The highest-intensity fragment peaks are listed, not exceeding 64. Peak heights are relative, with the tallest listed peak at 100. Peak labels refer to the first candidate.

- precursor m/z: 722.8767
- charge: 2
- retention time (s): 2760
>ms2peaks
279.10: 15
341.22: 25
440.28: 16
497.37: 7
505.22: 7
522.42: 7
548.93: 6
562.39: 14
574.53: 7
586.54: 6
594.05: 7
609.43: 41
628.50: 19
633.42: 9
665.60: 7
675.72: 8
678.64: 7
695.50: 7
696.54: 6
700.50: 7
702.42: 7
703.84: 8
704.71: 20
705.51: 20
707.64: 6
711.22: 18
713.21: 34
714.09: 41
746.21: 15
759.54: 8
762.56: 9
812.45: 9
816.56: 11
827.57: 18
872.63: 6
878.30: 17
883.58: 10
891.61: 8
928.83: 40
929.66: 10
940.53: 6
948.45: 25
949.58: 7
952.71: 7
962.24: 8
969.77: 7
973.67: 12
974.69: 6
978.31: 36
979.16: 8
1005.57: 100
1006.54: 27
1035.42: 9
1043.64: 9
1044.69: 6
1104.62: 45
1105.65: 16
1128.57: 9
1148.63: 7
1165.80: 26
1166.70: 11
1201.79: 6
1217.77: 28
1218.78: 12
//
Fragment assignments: y5 at 505.22, y6 at 562.39, y7 at 633.42, y8 at 762.56, y9 at 891.61, y10 at 948.45, y11 at 1005.57, y12 at 1104.62, y13 at 1217.77, y13^2 at 609.43, b3 at 341.22, b4 at 440.28, b5 at 497.37, b8 at 812.45, b9 at 883.58, b10 at 940.53, b12 at 1128.57, b7-H2O at 665.60, prec-H2O^2 at 714.09, y10 M+1 at 949.58, y11 M+1 at 1006.54, y12 M+1 at 1105.65, y13 M+1 at 1218.78
Match: NILVGGEEAGGMGLK (99%)
Calculated monoisotopic mass: 1443.7392 Da | Cleavages seen: 10 of 14 | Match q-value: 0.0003 | Precursor neutral mass: 1443.739 Da

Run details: Sample conditions: run type: fraction series; organism: Methanosaeta and Candidatus Velamenicoccus archaeovorus (enrichment culture); material: cells; medium: methanogenic medium with limonene as carbon source; fraction: gel slice 10. The protease used was trypsin. MS2 spectra: CID, acquired on LTQ Orbitrap Velos. Fragment tolerance: 0.5 m/z.